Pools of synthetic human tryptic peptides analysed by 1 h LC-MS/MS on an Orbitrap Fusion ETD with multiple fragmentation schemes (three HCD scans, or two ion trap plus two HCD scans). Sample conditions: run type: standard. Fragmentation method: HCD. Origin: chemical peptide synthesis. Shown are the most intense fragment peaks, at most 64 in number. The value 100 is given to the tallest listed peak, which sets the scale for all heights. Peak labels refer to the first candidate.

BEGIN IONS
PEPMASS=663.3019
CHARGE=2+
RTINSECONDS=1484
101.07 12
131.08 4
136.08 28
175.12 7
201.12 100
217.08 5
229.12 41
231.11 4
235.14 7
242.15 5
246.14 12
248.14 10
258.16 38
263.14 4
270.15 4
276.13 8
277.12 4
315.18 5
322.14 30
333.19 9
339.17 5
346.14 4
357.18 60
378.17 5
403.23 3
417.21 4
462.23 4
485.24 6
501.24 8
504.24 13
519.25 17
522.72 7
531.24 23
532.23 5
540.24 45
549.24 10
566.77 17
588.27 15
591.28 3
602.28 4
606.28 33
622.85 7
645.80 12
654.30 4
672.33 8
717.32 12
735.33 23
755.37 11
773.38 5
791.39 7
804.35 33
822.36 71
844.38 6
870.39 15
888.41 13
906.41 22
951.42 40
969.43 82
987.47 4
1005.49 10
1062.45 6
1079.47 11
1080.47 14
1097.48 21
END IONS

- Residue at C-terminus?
  Arginine (R)

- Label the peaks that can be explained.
  y1	175.12
y3	333.19
y4	462.23
y5	519.25
y6	606.28
y7	735.33
y8	822.36
y9	969.43
y10	1097.48
y10++	549.24
b2	229.12
b3	357.18
b4	504.24
b5	591.28
y2-H2O	258.16
y3-H2O	315.18
y5-H2O	501.24
y6-H2O	588.27
y7-H2O	717.32
y8-H2O	804.35
y9-H2O	951.42
y10-H2O	1079.47
y10-NH3	1080.47
y10-H2O++	540.24
b3-H2O	339.17
a2	201.12
parent-H2O++	654.30
SE internal	217.08
IQ internal	242.15
QF-CO internal	248.14
QF internal	276.13
Imm-Q	101.07

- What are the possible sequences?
  DIQFSESGEGTR (0.99)

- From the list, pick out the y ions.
  y1, y3, y4, y5, y6, y7, y8, y9 and y10.

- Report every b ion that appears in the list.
  b2, b3, b4 and b5.

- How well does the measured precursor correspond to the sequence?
  Compared with the calculated m/z (663.3020), the error amounts to -0.2 ppm.